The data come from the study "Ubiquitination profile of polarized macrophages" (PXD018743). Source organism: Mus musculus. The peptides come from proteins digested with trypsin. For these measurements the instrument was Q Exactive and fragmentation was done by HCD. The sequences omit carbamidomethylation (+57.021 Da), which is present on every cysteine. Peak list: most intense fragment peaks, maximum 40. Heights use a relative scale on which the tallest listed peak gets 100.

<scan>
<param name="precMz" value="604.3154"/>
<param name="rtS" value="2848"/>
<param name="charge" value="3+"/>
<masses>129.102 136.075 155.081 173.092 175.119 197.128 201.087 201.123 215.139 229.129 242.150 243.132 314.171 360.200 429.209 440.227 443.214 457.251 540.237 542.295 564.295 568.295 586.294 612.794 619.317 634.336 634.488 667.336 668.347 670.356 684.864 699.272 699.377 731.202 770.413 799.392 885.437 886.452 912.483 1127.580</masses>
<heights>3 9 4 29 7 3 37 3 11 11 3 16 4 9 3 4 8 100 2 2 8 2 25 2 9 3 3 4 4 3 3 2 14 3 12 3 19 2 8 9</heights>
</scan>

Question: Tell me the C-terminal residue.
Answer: Arginine, symbol R.

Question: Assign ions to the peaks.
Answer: 175.119 is y1; 360.200 is y3; 457.251 is y4; 229.129 is y4^2; 586.294 is y5; 699.377 is y6; 770.413 is y7; 885.437 is y8; 1127.580 is y9; 564.295 is y9^2; 684.864 is y11^2; 201.087 is b2; 314.171 is b3; 443.214 is b4; 440.227 is y4-NH3; 619.317 is y10-H2O^2; 173.092 is a2; 155.081 is int(PG); 215.139 is int(EL-CO); 242.150 is int(IQ); 243.132 is int(EL); 429.209 is int(K[GG]DA); 542.295 is int(K[GG]DAL)

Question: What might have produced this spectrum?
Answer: AELEIQK[GG]DALEPGQR, high

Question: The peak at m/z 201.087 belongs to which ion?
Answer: The m/z 201.087 peak is b2, meaning the first 2 residues (AE), charge 1+.

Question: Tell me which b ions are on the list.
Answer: b2, b3 and b4.

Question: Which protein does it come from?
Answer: Adenine phosphoribosyltransferase (Aprt, P08030), residues 108 to 122.

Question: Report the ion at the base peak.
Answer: The ion at m/z 457.251 is y4, corresponding to the last 4 residues (PGQR), charge 1+.